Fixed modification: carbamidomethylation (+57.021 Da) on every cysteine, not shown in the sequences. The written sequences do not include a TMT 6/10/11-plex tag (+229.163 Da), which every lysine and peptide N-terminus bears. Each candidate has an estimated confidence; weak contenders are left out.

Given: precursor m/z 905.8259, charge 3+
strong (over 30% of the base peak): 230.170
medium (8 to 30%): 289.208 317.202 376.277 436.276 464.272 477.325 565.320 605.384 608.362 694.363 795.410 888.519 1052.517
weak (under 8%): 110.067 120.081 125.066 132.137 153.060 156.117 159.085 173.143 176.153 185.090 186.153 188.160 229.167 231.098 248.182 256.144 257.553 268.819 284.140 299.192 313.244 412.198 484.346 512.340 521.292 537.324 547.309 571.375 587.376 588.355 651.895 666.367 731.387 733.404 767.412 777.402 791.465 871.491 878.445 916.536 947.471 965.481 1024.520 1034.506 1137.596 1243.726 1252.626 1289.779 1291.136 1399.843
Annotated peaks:
y1 +K 376.277
y2 +T 477.325
y3 +Q 605.384
y4 +W 791.465
y5 +P 888.519
y7++ +GK 651.895
y8 +P 1399.843
b1 +S 317.202
b2 +F 464.272
b3 +T 565.320
b4 +E 694.363
b5 +T 795.410
y3-H2O 587.376
y3-NH3 588.355
y5-NH3 871.491
b3-H2O 547.309
b5-H2O 777.402
b6-CH4SO 878.445
b7-CH4SO 965.481
b8-CH4SO 1052.517
b10-CH4SO 1252.626
a1 289.208
a2 436.276
a3 537.324
a4 666.367
a5 767.412
int. TE 231.098
int. PW-CO 256.144
int. PW 284.140
int. PWQ 412.198
int. PGK 512.340
imm. F 120.081
tag ion 230.170
Top candidate: SFTETM[+15.9949]SSLSPGKPWQTK - 99%
PTMs: oxidation on M6
Mass error: +0.0 ppm
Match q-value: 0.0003
Observed mass: 2714.456 Da
Order taken from the database: M6-S10, G12-K13

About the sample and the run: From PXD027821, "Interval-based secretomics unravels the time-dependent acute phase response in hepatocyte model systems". The sample was prepared from Homo sapiens. Experimental condition: material: secretome (cell culture supernatant). Protease used: trypsin. Acquisition was done on Q Exactive.